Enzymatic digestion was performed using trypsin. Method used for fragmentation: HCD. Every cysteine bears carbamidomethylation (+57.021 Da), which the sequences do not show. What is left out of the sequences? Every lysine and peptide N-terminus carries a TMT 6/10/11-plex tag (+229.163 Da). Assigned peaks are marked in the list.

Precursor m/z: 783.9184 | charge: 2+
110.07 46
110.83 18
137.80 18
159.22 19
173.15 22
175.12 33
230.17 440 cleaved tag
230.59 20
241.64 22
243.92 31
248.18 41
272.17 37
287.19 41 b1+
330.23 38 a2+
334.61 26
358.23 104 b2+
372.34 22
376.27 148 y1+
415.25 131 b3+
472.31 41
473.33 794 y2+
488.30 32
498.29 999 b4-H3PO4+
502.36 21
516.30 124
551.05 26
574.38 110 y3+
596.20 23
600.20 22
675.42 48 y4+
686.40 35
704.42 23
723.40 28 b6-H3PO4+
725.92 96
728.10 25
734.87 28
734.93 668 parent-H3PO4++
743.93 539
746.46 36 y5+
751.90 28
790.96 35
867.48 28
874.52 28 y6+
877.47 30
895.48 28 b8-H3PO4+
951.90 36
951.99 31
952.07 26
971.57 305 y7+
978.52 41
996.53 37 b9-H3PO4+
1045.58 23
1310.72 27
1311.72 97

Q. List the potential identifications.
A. GAGT[+79.9663]PQATTPK
Assignment confidence: confident

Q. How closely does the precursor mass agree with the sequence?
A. Taking 783.9183 as the calculated m/z, the error equals +0.1 ppm.